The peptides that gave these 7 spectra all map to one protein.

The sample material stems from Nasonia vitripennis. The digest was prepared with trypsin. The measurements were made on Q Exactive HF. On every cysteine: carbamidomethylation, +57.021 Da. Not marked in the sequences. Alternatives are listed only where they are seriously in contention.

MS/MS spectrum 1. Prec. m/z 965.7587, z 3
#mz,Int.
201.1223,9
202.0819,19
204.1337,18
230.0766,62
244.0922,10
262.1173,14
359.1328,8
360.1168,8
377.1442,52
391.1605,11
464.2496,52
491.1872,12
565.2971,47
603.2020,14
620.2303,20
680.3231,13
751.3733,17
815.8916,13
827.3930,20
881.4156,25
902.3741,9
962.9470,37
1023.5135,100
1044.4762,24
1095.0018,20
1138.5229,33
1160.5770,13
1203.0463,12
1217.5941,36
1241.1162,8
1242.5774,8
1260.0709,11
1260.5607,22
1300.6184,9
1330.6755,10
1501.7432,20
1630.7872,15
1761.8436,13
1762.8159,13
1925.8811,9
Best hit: NDFNESTYYMEGNLGHPVFDTPYGK (firm, 99%)
Peak assignments: 204.1337 = y2, 464.2496 = y4, 565.2971 = y5, 680.3231 = y6, 827.3930 = y7, 1023.5135 = y9, 1160.5770 = y10, 1217.5941 = y11, 1330.6755 = y12, 1501.7432 = y14, 751.3733 = y14^2, 1630.7872 = y15, 815.8916 = y15^2, 881.4156 = y16^2, 962.9470 = y17^2, 1044.4762 = y18^2, 1095.0018 = y19^2, 1138.5229 = y20^2, 1203.0463 = y21^2, 1260.0709 = y22^2, 230.0766 = b2, 377.1442 = b3, 491.1872 = b4, 620.2303 = b5, 359.1328 = b3-H2O, 360.1168 = b3-NH3, 603.2020 = b5-NH3, 202.0819 = a2, 244.0922 = int(NE), 262.1173 = int(FN), 391.1605 = int(FNE)

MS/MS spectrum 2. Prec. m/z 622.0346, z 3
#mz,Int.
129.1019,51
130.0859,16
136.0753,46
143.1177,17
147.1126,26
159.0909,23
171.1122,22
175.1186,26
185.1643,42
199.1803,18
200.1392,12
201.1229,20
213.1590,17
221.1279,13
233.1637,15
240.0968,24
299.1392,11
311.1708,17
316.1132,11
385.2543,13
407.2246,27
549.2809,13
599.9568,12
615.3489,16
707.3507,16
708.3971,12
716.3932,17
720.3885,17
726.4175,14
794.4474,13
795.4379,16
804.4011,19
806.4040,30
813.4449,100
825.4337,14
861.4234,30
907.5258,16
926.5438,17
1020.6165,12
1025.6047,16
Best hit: VAIVQNTIVLPTTEPIR (firm, 99%)
Peak assignments: 175.1186 = y1, 385.2543 = y3, 615.3489 = y5, 716.3932 = y6, 813.4449 = y7, 407.2246 = y7^2, 926.5438 = y8, 1025.6047 = y9, 171.1122 = b2, 726.4175 = b7, 795.4379 = y7-H2O, 708.3971 = b7-H2O, 143.1177 = a2

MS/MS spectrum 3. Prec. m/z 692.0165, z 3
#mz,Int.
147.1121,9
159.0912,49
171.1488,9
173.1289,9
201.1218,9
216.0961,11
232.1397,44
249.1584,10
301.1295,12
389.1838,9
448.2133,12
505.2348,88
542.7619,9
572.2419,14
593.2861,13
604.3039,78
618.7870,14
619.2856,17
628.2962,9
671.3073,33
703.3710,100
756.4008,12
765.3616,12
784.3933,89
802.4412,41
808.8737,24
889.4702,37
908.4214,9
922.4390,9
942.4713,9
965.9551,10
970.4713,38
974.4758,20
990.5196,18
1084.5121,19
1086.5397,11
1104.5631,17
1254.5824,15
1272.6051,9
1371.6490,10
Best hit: DRNGEVLWNTSVVVGTDGR (firm, 99%)
Peak assignments: 232.1397 = y2, 448.2133 = y4, 505.2348 = y5, 604.3039 = y6, 703.3710 = y7, 802.4412 = y8, 889.4702 = y9, 990.5196 = y10, 1104.5631 = y11, 572.2419 = b5, 671.3073 = b6, 784.3933 = b7, 970.4713 = b8, 1084.5121 = b9, 542.7619 = b9^2, 593.2861 = b10^2, 1272.6051 = b11, 1371.6490 = b12, 216.0961 = y4-NH3^2, 1086.5397 = y11-H2O, 1254.5824 = b11-H2O, 756.4008 = a7, 942.4713 = a8, 301.1295 = int(WN), 159.0912 = imm. W

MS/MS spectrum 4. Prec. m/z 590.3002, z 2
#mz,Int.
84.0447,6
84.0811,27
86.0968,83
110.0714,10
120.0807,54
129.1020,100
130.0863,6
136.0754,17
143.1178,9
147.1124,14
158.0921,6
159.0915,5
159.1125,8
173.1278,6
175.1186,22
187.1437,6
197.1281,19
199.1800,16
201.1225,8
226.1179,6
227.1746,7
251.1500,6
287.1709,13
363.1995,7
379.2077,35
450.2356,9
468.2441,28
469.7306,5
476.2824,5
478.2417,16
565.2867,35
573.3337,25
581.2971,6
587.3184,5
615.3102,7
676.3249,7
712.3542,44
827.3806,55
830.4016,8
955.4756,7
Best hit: (pyro)-QIKDFWGFR (firm, 99%)
Peak assignments: 175.1186 = y1, 379.2077 = y3, 565.2867 = y4, 712.3542 = y5, 827.3806 = y6, 955.4756 = y7, 478.2417 = y7^2, 468.2441 = b4, 615.3102 = b5, 158.0921 = y1-NH3, 469.7306 = y7-NH3^2, 450.2356 = b4-H2O, 84.0447 = a1, 197.1281 = a2, 587.3184 = a5, 581.2971 = p-H2O^2, 84.0811 = imm. K-NH3, 86.0968 = imm. L/I, 120.0807 = imm. F, 159.0915 = imm. W

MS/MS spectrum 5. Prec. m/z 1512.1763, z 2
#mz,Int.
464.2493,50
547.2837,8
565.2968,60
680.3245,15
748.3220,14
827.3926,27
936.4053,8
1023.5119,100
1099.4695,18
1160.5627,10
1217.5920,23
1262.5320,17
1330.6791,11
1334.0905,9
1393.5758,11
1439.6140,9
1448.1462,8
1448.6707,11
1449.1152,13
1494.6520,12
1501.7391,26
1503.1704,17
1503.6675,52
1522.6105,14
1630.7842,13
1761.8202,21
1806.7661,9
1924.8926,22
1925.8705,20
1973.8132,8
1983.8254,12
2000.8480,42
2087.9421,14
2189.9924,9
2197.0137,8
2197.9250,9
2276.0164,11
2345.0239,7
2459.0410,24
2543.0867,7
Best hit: KNDFNESTYYMEGNLGHPVFDTPYGK (firm, 99%)
Peak assignments: 464.2493 = y4, 565.2968 = y5, 680.3245 = y6, 827.3926 = y7, 1023.5119 = y9, 1160.5627 = y10, 1217.5920 = y11, 1330.6791 = y12, 1501.7391 = y14, 1630.7842 = y15, 1761.8202 = y16, 1924.8926 = y17, 2087.9421 = y18, 2276.0164 = y20, 1448.1462 = y25^2, 748.3220 = b6, 936.4053 = b8, 1099.4695 = b9, 1262.5320 = b10, 1393.5758 = b11, 1522.6105 = b12, 1806.7661 = b15, 2000.8480 = b17, 2459.0410 = b21, 547.2837 = y5-H2O, 1439.6140 = y25-NH3^2, 1983.8254 = b17-NH3, 2543.0867 = b22-NH3, 1503.1704 = p-H2O^2, 1503.6675 = p-NH3^2

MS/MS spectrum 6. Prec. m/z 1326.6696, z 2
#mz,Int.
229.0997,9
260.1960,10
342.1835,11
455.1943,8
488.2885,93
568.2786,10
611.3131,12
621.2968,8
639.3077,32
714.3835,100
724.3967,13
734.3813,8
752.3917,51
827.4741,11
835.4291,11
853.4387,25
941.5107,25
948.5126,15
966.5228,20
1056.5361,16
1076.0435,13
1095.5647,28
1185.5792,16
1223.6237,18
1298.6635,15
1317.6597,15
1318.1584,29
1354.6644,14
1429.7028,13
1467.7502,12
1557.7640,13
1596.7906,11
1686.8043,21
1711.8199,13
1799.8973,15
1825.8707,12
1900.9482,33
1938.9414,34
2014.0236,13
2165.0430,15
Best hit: TTGLEHLTLEQMLEDNLPEPMLK (firm, 99%)
Peak assignments: 260.1960 = y2, 488.2885 = y4, 714.3835 = y6, 827.4741 = y7, 941.5107 = y8, 1056.5361 = y9, 1185.5792 = y10, 1298.6635 = y11, 1429.7028 = y12, 1557.7640 = y13, 1686.8043 = y14, 1799.8973 = y15, 1900.9482 = y16, 2014.0236 = y17, 1076.0435 = y18^2, 639.3077 = b6, 752.3917 = b7, 853.4387 = b8, 966.5228 = b9, 1095.5647 = b10, 1223.6237 = b11, 1354.6644 = b12, 1467.7502 = b13, 734.3813 = b13^2, 1596.7906 = b14, 1711.8199 = b15, 1825.8707 = b16, 1938.9414 = b17, 2165.0430 = b19, 621.2968 = b6-H2O, 835.4291 = b8-H2O, 948.5126 = b9-H2O, 611.3131 = a6, 724.3967 = a7, 1317.6597 = p-H2O^2, 1318.1584 = p-NH3^2, 229.0997 = int(PM), 342.1835 = int(PML), 455.1943 = int(PEPM), 568.2786 = int(PEPML)

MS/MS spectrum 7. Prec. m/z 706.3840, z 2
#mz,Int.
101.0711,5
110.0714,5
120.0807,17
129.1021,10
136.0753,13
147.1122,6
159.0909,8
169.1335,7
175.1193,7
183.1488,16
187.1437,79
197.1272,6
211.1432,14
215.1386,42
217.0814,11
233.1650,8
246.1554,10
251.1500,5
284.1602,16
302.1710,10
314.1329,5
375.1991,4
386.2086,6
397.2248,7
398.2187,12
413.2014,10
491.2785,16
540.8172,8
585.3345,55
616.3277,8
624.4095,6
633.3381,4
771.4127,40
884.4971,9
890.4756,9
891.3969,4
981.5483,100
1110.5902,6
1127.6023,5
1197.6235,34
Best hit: TLSEPIWPIEAR (firm, 99%)
Peak assignments: 175.1193 = y1, 246.1554 = y2, 375.1991 = y3, 585.3345 = y5, 771.4127 = y6, 386.2086 = y6^2, 884.4971 = y7, 981.5483 = y8, 491.2785 = y8^2, 1110.5902 = y9, 1197.6235 = y10, 215.1386 = b2, 302.1710 = b3, 197.1272 = b2-H2O, 284.1602 = b3-H2O, 413.2014 = b4-H2O, 187.1437 = a2, 183.1488 = int(PI-CO), 211.1432 = int(PI), 217.0814 = int(SE), 314.1329 = int(SEP), 397.2248 = int(PIW), 159.0909 = imm. W

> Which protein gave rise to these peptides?
Beta-ureidopropionase (100114526, A0A7M7G229).

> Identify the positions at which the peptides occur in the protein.
TTGLEHLTLEQMLEDNLPEPMLK (9-31), VAIVQNTIVLPTTEPIR (79-95), DRNGEVLWNTSVVVGTDGR (175-193), KNDFNESTYYMEGNLGHPVFDTPYGK (206-231), NDFNESTYYMEGNLGHPVFDTPYGK (207-231), TLSEPIWPIEAR (266-277), QIKDFWGFR (353-361).

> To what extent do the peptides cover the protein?
106 of 388 residues covered (27%).